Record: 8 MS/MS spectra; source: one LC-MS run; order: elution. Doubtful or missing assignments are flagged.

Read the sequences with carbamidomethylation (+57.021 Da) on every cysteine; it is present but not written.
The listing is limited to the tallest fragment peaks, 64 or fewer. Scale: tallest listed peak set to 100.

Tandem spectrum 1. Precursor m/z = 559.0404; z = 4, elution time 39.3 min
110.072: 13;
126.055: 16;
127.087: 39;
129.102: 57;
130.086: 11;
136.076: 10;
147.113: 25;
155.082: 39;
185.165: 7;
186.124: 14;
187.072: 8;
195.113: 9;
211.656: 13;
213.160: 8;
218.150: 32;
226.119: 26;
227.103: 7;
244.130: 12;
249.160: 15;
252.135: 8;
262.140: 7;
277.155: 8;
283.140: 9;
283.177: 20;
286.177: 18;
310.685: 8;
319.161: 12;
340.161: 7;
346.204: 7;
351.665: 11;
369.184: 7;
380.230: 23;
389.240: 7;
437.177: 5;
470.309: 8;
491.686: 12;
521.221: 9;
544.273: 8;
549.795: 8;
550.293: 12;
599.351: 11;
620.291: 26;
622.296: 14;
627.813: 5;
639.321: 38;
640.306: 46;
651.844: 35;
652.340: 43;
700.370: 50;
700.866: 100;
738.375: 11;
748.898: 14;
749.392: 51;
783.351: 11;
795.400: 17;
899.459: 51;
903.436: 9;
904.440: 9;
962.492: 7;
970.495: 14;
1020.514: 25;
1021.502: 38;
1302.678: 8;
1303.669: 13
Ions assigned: [(147.113, "y1"), (262.140, "y2"), (319.161, "y3"), (544.273, "y5"), (738.375, "y7"), (795.400, "y8"), (1020.514, "y10"), (1302.678, "y13"), (651.844, "y13++"), (700.370, "y14++"), (748.898, "y15++"), (640.306, "b7"), (369.184, "b8++"), (129.102, "y1-H2O"), (130.086, "y1-NH3"), (244.130, "y2-H2O"), (340.161, "b4-NH3"), (283.140, "b6-H2O++"), (622.296, "b7-H2O"), (252.135, "internal GPP"), (283.177, "internal PGK"), (380.230, "internal PPGK"), (652.340, "y13++ M+1")]
Candidates, best first:
1. GGNKPQ(deam)GPPPPGKPQGPPPQGDK 0.40
2. GGN(deam)KPQGPPPPGKPQGPPPQGDK 0.40
3. GGNKPQGPPPPGKPQ(deam)GPPPQGDK 0.20

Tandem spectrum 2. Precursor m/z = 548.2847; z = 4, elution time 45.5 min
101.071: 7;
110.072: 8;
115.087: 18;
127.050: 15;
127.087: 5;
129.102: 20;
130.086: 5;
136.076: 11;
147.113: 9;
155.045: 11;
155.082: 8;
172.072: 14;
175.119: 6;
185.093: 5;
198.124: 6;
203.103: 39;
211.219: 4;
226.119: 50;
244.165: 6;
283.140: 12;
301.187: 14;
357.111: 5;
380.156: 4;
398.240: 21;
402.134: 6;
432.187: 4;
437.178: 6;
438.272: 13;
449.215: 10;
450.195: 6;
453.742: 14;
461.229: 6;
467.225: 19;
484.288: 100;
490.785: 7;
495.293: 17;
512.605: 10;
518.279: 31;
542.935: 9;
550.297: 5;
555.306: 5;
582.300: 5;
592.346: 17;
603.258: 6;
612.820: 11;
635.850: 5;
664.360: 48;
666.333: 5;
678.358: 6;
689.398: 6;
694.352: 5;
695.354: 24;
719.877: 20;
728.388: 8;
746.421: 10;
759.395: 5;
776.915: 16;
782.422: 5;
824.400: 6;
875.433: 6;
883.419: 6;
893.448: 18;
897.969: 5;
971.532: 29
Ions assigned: [(147.113, "y1"), (301.187, "y3"), (398.240, "y4"), (495.293, "y5"), (592.346, "y6"), (689.398, "y7"), (746.421, "y8"), (971.532, "y10"), (635.850, "y13++"), (664.360, "y14++"), (728.388, "y15++"), (776.915, "y16++"), (518.279, "y16+++"), (172.072, "b2"), (129.102, "y1-H2O"), (130.086, "y1-NH3"), (719.877, "y15-NH3++"), (155.045, "b2-NH3"), (380.156, "b4-NH3"), (437.178, "b5-NH3"), (283.140, "internal PQG"), (467.225, "internal PQGPS"), (582.300, "internal PQGGNK"), (101.071, "immonium Q")]
Candidates, best first:
1. GNPQGPSPQGGNKPQGPPPPPGK 0.99

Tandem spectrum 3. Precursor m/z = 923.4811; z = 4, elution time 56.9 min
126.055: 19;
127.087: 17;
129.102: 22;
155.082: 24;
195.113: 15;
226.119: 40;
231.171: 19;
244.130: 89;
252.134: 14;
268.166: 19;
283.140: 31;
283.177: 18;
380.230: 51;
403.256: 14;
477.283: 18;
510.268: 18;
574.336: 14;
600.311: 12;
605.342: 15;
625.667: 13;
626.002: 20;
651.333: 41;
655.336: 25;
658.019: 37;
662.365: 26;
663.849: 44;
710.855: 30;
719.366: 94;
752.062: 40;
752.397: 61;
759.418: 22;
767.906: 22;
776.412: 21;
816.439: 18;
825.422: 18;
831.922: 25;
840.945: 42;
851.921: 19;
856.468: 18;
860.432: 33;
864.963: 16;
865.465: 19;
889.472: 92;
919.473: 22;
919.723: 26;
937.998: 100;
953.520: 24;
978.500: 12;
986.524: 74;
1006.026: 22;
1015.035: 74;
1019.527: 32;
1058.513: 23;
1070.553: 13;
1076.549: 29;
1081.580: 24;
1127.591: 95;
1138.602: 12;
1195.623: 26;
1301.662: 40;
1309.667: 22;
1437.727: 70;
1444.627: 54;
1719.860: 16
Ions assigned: [(1076.549, "y11"), (1301.662, "y13"), (651.333, "y13++"), (1127.591, "y23++"), (752.062, "y23+++"), (195.113, "b2"), (252.134, "b3"), (605.342, "b6"), (776.412, "b8"), (1309.667, "b14"), (655.336, "b14++"), (1437.727, "b15"), (719.366, "b15++"), (1006.026, "b21++"), (1195.623, "b25++"), (129.102, "y1-H2O"), (1070.553, "y22-NH3++"), (710.855, "b15-NH3++"), (283.140, "internal PGQ"), (283.177, "internal PKG"), (380.230, "internal PKGP"), (477.283, "internal PKGPP"), (574.336, "internal PKGPPP"), (752.397, "y23+++ M+1")]
Candidates, best first:
1. PPGQPKNGGQPPPGQPKGPPPPPGQPQNGGQPPPGQPK 0.90

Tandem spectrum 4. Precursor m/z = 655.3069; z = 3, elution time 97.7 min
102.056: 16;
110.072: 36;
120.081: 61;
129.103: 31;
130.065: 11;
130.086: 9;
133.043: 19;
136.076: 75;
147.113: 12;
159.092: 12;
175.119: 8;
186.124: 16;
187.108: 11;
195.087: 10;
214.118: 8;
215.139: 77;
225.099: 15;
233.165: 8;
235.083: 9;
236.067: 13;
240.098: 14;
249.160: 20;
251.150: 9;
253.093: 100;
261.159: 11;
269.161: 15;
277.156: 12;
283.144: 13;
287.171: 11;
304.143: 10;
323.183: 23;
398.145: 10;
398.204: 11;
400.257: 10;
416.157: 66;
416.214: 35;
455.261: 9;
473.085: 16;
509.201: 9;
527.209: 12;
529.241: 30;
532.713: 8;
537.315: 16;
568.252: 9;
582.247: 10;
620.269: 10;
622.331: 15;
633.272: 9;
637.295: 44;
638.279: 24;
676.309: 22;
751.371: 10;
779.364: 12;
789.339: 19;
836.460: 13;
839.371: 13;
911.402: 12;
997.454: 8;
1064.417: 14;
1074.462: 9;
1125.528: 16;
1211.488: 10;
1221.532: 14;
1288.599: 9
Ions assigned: [(215.139, "y2"), (400.257, "y4"), (537.315, "y5"), (269.161, "y5++"), (836.460, "y8"), (1125.528, "y10"), (1288.599, "y11"), (253.093, "b2"), (416.157, "b3"), (529.241, "b4"), (676.309, "b5"), (839.371, "b6"), (235.083, "b2-H2O"), (398.145, "b3-H2O"), (225.099, "a2"), (186.124, "internal GK"), (195.087, "internal HG"), (233.165, "internal IF-CO"), (249.160, "internal YI-CO"), (251.150, "internal LH"), (261.159, "internal IF"), (277.156, "internal YI"), (323.183, "internal HGK"), (102.056, "immonium E"), (110.072, "immonium H"), (120.081, "immonium F"), (133.043, "immonium C(cam)"), (136.076, "immonium Y")]
Candidates, best first:
1. DHYIFYCEGELHGKPV 0.99

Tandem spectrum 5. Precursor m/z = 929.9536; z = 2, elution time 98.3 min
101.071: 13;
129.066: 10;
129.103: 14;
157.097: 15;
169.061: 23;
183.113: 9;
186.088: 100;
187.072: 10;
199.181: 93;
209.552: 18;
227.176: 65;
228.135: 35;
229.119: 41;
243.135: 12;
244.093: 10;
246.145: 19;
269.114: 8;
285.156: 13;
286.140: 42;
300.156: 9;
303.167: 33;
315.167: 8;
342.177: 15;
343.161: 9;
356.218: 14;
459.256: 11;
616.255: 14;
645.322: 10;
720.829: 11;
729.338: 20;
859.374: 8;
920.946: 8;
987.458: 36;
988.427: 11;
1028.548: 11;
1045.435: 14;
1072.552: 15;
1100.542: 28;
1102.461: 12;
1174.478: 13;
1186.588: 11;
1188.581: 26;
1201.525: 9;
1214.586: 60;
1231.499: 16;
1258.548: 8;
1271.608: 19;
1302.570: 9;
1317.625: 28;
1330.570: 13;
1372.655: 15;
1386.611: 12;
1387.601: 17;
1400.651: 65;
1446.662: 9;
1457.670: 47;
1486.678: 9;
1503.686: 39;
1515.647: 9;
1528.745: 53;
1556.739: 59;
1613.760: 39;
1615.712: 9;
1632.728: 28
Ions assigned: [(246.145, "y2"), (303.167, "y3"), (459.256, "y5"), (645.322, "y7"), (1028.548, "y10"), (1188.581, "y11"), (1317.625, "y12"), (1446.662, "y13"), (1503.686, "y14"), (1632.728, "y15"), (227.176, "b2"), (356.218, "b3"), (987.458, "b8"), (1100.542, "b9"), (1214.586, "b10"), (1271.608, "b11"), (1400.651, "b12"), (1457.670, "b13"), (729.338, "b13++"), (1556.739, "b14"), (1613.760, "b15"), (228.135, "y2-H2O"), (229.119, "y2-NH3"), (285.156, "y3-H2O"), (286.140, "y3-NH3"), (1615.712, "y15-NH3"), (720.829, "b13-NH3++"), (199.181, "a2"), (1072.552, "a9"), (1186.588, "a10"), (1372.655, "a12"), (1528.745, "a14"), (920.946, "parent-H2O++"), (129.103, "internal GV-CO"), (157.097, "internal GV"), (169.061, "internal EG-H2O"), (186.088, "internal GQ"), (187.072, "internal EG"), (243.135, "internal LE"), (244.093, "internal GEG"), (300.156, "internal LEG"), (342.177, "internal GVGQ"), (343.161, "internal GEGV"), (101.071, "immonium Q")]
Candidates, best first:
1. LLEGEECRLNGEGVGQV 0.99

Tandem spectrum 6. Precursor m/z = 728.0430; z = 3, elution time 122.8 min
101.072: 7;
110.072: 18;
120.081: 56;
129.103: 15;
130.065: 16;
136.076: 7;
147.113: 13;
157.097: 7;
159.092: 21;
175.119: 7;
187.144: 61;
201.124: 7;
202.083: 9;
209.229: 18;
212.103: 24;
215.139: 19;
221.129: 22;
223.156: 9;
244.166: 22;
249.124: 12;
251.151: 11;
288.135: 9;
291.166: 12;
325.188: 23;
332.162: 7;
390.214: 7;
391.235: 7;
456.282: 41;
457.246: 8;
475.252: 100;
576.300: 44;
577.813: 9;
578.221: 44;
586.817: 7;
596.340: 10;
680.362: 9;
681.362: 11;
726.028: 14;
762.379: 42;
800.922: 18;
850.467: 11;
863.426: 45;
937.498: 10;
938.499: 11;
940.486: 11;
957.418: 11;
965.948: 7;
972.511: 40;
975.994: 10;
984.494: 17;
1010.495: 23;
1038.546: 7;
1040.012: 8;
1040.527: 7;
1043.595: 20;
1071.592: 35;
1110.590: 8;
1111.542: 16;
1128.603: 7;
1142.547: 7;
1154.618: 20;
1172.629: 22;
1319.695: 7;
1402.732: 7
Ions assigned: [(147.113, "y1"), (291.166, "y3"), (475.252, "y5"), (576.300, "y6"), (762.379, "y7"), (863.426, "y8"), (1010.495, "y9"), (1111.542, "y10"), (984.494, "y19++"), (215.139, "b2"), (972.511, "b10"), (1172.629, "b12"), (586.817, "b12++"), (1319.695, "b13"), (129.103, "y1-H2O"), (457.246, "y5-H2O"), (1154.618, "b12-H2O"), (577.813, "b12-H2O++"), (1402.732, "b14-H2O"), (187.144, "a2"), (157.097, "internal GV"), (201.124, "internal VT"), (221.129, "internal TF-CO"), (249.124, "internal TF"), (288.135, "internal TW"), (120.081, "immonium F"), (159.092, "immonium W")]
Candidates, best first:
1. TLTGLRDASGVTFTWTPSSGK 0.99

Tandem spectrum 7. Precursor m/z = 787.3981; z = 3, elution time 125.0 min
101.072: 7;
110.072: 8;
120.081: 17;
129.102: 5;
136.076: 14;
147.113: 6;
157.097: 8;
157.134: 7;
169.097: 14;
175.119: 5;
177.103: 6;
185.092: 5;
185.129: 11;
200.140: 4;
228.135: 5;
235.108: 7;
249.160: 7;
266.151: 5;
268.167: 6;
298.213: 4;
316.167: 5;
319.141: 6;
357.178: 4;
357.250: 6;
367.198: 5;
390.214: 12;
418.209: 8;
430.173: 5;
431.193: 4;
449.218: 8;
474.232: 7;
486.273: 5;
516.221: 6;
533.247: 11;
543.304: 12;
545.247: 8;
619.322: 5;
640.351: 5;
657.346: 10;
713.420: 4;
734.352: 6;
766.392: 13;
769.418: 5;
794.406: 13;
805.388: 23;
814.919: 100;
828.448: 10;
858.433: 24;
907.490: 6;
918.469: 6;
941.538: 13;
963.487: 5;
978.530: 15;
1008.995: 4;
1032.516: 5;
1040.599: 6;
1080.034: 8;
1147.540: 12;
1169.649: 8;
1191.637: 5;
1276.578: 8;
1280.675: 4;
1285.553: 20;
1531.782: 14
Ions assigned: [(316.167, "y5++"), (794.406, "y6"), (907.490, "y7"), (978.530, "y8"), (1191.637, "y10"), (1531.782, "y13"), (766.392, "y13++"), (814.919, "y14++"), (858.433, "y15++"), (319.141, "b4"), (418.209, "b5"), (963.487, "y17-NH3++"), (177.103, "a2"), (101.072, "immonium Q"), (120.081, "immonium F"), (136.076, "immonium Y")]
Candidates, best first:
1. GFGGVQVSPPNENVAIYN(deam)PFRP 0.90

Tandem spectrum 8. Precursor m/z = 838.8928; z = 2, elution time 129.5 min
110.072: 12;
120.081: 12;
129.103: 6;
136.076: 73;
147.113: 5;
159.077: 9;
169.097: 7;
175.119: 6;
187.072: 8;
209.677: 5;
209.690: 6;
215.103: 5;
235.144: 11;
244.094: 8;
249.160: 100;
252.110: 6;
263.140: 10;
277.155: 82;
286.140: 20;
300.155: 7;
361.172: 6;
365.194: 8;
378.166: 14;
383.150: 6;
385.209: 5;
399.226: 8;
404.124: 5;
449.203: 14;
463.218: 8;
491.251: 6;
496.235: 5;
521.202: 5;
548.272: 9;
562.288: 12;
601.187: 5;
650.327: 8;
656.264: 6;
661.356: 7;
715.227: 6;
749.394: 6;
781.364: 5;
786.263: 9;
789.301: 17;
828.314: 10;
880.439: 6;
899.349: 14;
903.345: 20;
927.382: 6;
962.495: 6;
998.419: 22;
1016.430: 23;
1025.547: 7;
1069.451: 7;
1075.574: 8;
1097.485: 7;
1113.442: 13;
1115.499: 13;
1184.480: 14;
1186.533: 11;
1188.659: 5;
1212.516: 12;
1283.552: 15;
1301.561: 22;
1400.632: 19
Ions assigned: [(361.172, "y4"), (521.202, "y5"), (789.301, "y7"), (903.345, "y8"), (1016.430, "y9"), (1115.499, "y10"), (1186.533, "y11"), (1301.561, "y12"), (1400.632, "y13"), (277.155, "b2"), (491.251, "b4"), (562.288, "b5"), (661.356, "b6"), (1025.547, "b9"), (286.140, "y3-H2O"), (1283.552, "y12-H2O"), (249.160, "a2"), (159.077, "internal DA-CO"), (187.072, "internal DA"), (215.103, "internal VD"), (235.144, "internal YV-CO"), (244.094, "internal GN(deam)A"), (252.110, "internal NH"), (263.140, "internal YV"), (365.194, "internal INH"), (378.166, "internal YVD"), (383.150, "internal NHM"), (385.209, "internal VDAV"), (399.226, "internal DAVI"), (404.124, "internal CGN(deam)A"), (449.203, "internal YVDA"), (496.235, "internal INHM"), (110.072, "immonium H"), (136.076, "immonium Y")]
Candidates, best first:
1. IYVDAVINHMCGN(deam)AV 0.99

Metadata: Sample species: Homo sapiens. Conditions of this sample: material: stimulated saliva; extract: LysC and trypsin digest; method: nano-LC C18 reversed phase, Q Exactive HF, top12 DDA HCD. MS/MS fragmentation: HCD.